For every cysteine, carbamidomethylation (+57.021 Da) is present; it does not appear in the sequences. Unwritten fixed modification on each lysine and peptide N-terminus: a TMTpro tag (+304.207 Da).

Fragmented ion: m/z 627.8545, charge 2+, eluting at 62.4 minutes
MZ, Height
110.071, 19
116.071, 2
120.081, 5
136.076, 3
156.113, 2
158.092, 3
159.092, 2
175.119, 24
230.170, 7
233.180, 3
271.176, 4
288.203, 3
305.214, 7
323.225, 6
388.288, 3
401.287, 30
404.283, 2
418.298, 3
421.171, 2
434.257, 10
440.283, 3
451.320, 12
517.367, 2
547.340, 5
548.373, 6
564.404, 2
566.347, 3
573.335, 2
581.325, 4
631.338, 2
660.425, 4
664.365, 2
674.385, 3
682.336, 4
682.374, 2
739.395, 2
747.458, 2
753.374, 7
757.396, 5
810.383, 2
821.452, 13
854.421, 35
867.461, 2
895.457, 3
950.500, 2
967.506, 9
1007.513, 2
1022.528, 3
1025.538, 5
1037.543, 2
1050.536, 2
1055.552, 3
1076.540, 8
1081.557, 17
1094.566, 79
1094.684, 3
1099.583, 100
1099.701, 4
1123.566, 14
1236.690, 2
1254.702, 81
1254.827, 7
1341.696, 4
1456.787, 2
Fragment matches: imm(F) = 120.081, y1-NH3 = 158.092, y1 = 175.119, y2-NH3 = 271.176, y2 = 288.203, intact tag = 305.214, y3 = 401.287, int(FTGD) = 421.171, b1 = 434.257, y5 = 573.335, b2 = 581.325, b3-H2O = 664.365, y6 = 674.385, b3 = 682.374, b4 = 739.395, y7 = 821.452, b5 = 854.421, b6 = 967.506, p = 1254.702
Plausible peptides: {"EFTGDILR": "99%"}
Mods: only the fixed ones
Elemental formula: C50[13C]7H92N12[15N]2O17
Monoisotopic mass: 1253.6940 Da
Precursor error: +0.3 ppm
Intensity explained: 39%
Bonds covered: 7 of 7
Cleavage: one end was not made by the enzyme
Order not shown by the fragments: none

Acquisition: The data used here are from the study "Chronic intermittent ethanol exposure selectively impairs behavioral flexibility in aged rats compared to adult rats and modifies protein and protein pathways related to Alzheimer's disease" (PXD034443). The sample originates from Rattus norvegicus. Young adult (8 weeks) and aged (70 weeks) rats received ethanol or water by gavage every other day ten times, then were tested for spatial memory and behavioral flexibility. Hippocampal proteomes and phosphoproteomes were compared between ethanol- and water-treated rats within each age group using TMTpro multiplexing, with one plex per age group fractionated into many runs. Recorded for this sample: material: hippocampus; time: young adult (8 weeks old at start); tmt mix: ethanol gavage and water gavage rats; fraction: 21. Proteolysis was carried out with trypsin. The mass spectrometer used for acquisition was Q Exactive HF.